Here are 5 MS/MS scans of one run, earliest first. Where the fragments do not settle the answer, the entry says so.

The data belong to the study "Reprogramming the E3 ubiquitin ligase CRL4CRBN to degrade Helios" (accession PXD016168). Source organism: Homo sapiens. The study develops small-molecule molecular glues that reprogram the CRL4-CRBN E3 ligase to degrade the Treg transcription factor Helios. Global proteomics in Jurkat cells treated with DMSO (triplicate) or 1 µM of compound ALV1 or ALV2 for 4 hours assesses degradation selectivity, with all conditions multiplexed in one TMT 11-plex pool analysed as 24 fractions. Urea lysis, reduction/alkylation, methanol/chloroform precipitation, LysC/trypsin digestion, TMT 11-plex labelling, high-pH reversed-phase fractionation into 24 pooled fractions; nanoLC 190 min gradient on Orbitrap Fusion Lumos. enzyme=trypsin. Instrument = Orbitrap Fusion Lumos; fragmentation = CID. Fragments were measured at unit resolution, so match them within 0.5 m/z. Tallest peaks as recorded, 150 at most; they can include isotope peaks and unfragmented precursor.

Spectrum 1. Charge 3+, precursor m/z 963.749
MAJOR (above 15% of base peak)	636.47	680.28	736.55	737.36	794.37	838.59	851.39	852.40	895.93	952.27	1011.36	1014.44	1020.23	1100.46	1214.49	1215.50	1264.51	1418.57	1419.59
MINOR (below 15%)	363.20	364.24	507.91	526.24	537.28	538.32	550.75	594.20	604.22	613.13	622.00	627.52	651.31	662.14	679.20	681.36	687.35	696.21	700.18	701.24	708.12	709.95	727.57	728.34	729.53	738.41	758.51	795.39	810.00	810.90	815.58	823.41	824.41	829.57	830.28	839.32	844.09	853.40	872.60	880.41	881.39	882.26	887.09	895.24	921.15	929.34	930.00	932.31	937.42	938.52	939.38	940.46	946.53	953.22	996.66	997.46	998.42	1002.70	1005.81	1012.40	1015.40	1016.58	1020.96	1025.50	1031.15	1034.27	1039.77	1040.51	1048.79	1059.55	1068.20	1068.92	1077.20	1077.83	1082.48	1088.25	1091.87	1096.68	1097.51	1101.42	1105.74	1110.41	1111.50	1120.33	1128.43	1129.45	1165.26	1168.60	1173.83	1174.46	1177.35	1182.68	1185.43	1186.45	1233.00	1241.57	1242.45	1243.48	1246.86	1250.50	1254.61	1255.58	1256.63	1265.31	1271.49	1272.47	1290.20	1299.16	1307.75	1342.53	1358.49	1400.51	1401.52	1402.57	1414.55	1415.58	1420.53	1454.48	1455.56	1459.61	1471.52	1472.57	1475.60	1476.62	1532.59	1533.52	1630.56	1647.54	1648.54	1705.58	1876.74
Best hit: (tmt)-GSYGGGDGGYNGFGGDGGNYGGGPGYSSR(me)
Confidence: 85%
Other candidates: something unlisted (15%)
Formula: C120[13C]4H170N35[15N]O45 | Precursor neutral mass: 2888.225 Da
Explained peaks:
363.20: y3
364.24: y3 13C
526.24: y4
537.28: b3
538.32: b3 13C
594.20: b4
636.47: b12^2
651.31: b5
680.28: y6
681.36: y6 13C
708.12: y15^2
736.55: y16^2
737.36: y7
794.37: y8
823.41: b7
838.59: y18^2
851.39: y9
852.40: y9 13C
880.41: b8
937.42: b9
1011.36: b20-18^2
1014.44: y10
1015.40: y10 13C
1020.23: b20^2
1034.27: y22^2
1096.68: b23-18^2
1100.46: b10
1101.42: b10 13C
1128.43: y11
1129.45: y11 13C
1185.43: y12
1186.45: y12 13C
1214.49: b11
1215.50: b11 13C
1264.51: b26^2
1271.49: b12
1272.47: b12 13C
1414.55: y15
1415.58: y15 13C
1418.57: b13
1471.52: y16
1475.60: b14
1476.62: b14 13C
1532.59: b15

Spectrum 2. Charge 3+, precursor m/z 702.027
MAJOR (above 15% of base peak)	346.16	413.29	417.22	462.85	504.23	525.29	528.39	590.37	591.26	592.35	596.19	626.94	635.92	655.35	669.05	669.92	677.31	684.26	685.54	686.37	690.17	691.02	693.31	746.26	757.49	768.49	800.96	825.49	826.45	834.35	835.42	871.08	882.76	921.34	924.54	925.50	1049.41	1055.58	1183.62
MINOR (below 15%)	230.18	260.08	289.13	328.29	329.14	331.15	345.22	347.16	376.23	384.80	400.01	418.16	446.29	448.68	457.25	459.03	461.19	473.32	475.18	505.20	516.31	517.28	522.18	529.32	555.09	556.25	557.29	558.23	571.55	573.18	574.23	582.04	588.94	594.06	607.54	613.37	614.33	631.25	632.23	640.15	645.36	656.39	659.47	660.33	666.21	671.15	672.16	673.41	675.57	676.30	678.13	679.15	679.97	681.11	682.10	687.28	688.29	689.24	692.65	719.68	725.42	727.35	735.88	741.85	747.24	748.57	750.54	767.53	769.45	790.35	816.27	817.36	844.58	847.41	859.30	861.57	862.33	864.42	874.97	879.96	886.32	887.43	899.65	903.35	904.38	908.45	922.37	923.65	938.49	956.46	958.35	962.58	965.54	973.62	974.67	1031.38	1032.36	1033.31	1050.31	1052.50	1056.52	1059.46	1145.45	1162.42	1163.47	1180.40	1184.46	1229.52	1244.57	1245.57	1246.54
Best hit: (tmt)-TPQVIGVMQSQN(deam)SSAGNR
Confidence: 85%
Other candidates: (tmt)-TPQVIGVMQSQ(deam)NSSAGNR (15%)
Same sequence; the site is what is uncertain.
Formula: C83[13C]4H147N26[15N]O31S | Precursor neutral mass: 2103.059 Da
Explained peaks (top candidate):
289.13: y2
329.14: y3-17
331.15: b1
346.16: y3
417.22: y4
418.16: y4 13C
461.19: y9^2
504.23: y5
505.20: y5 13C
516.31: y10-18^2
525.29: y10^2
528.39: a3
556.25: b3
557.29: b3 13C
591.26: y6
626.94: b10-18^2
635.92: b10^2
655.35: b4
656.39: b4 13C
669.05: y13^2
725.42: y14^2
748.57: b12-18^2
757.49: b12^2
768.49: b5
769.45: b5 13C
800.96: b13^2
817.36: y8-17
825.49: b6
834.35: y8
844.58: b14^2
871.08: b15-18^2
887.43: y17^2
904.38: y9-17
921.34: y9
922.37: y9 13C
924.54: b7
925.50: b7 13C
965.54: b17^2
1049.41: y10
1050.31: y10 13C
1055.58: b8
1056.52: b8 13C
1162.42: y11-18
1163.47: y11-17
1180.40: y11
1183.62: b9
1184.46: b9 13C

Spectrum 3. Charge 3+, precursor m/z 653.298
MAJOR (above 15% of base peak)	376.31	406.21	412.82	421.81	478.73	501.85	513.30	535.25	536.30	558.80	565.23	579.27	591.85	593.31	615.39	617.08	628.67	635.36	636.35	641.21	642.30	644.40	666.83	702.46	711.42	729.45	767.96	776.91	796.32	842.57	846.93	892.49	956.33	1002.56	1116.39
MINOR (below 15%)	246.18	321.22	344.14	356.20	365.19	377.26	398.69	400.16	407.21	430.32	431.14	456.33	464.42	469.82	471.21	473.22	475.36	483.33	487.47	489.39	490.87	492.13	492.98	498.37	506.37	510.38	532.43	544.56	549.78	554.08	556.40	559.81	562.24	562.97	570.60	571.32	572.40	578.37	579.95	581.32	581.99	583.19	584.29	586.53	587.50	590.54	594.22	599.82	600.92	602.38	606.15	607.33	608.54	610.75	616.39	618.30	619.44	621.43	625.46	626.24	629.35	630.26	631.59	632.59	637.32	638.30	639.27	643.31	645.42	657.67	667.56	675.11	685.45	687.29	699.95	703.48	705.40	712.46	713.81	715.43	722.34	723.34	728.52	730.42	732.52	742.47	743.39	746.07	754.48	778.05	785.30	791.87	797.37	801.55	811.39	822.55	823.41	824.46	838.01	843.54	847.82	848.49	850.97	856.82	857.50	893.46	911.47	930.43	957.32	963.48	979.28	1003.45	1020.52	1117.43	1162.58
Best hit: (tmt)-GLLESLC(cam)C(cam)C(cam)TEC(cam)AR
Confidence: 99%
Formula: C74[13C]4H133N22[15N]O27S4 | Precursor neutral mass: 1956.872 Da | Peptide ends: one end was not made by the enzyme
Explained peaks:
246.18: y2
398.69: y6^2
400.16: b2
406.21: y3
407.21: y3 13C
478.73: y7^2
501.85: b7^2
513.30: b3
535.25: y4
536.30: y4 13C
558.80: y8^2
581.99: b8^2
615.39: y9^2
636.35: y5
637.32: y5 13C
642.30: b4
643.31: b4 13C
711.42: b5-18
729.45: b5
730.42: b5 13C
767.96: b11-18^2
776.91: b11^2
796.32: y6
797.37: y6 13C
824.46: b6-18
842.57: b6
843.54: b6 13C
856.82: b12^2
892.49: b13^2
956.33: y7
957.32: y7 13C
1002.56: b7
1003.45: b7 13C
1116.39: y8
1117.43: y8 13C
1162.58: b8

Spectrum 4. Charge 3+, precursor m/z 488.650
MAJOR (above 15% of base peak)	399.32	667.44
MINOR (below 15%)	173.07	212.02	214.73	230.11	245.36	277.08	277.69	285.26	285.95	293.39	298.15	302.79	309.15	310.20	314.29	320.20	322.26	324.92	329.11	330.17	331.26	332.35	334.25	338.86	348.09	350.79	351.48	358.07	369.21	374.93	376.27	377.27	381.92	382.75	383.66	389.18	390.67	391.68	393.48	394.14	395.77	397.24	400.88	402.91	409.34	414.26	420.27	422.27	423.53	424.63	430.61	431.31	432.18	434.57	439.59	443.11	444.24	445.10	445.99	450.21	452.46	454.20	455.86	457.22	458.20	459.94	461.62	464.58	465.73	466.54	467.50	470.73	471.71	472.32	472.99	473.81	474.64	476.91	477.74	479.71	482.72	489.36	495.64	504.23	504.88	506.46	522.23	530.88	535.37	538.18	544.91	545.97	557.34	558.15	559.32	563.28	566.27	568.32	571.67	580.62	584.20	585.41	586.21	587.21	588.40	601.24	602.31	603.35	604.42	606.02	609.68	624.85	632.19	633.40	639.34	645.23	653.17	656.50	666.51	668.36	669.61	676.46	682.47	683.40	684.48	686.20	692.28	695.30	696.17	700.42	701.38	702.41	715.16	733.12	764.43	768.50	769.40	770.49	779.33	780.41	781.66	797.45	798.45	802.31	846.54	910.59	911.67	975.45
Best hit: (tmt)-AGVPLPPNLK(tmt)
Confidence: 90%
Formula: C63[13C]8H120N14[15N]2O16 | Precursor neutral mass: 1462.928 Da
Explained peaks:
334.25: b5^2
376.27: y1
377.27: y1 13C
382.75: b6^2
399.32: y5^2
457.22: b3
458.20: b3 13C
667.44: b5
668.36: b5 13C
700.42: y4
701.38: y4 13C

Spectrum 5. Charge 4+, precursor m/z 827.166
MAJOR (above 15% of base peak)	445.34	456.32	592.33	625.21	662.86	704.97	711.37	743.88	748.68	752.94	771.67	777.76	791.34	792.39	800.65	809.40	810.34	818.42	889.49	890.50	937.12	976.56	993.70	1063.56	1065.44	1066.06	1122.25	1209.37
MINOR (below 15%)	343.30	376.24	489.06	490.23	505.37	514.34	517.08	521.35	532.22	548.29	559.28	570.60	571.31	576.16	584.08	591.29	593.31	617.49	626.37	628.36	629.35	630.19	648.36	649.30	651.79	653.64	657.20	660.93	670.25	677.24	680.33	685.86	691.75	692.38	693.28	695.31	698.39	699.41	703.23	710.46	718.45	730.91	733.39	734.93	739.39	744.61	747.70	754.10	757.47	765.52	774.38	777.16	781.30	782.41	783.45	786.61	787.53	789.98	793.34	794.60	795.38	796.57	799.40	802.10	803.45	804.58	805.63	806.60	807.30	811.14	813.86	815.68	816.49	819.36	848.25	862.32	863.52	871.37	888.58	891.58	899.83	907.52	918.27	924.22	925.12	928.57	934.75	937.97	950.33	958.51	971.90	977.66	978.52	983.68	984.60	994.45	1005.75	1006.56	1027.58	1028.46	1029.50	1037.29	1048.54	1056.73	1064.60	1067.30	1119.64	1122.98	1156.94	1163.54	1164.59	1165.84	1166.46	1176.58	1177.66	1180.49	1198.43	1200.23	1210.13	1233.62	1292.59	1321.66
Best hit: (tmt)-MQQN(deam)GHDPSSGVQEFISGISSPSLSEK(tmt)
Confidence: 65%
Other candidates: (tmt)-MQ(deam)QNGHDPSSGVQEFISGISSPSLSEK(tmt) (10%); something unlisted (25%)
Same sequence; the site is what is uncertain.
Precursor neutral mass: 3304.635 Da
Explained peaks (top candidate):
376.24: y1
445.34: y6^2
505.37: y2
592.33: y3
593.31: y3 13C
660.93: y11^2
791.34: y13^2
792.39: y5
793.34: y5 13C
863.52: b14^2
889.49: y6
890.50: y6 13C
937.12: b15^2
958.51: y7-18
976.56: y7
977.66: y7 13C
993.70: b16^2
1037.29: b17^2
1063.56: y8
1064.60: y8 13C
1065.44: b18^2
1122.25: b19^2
1165.84: b20^2
1176.58: y9
1177.66: y9 13C
1209.37: b21^2
1233.62: y10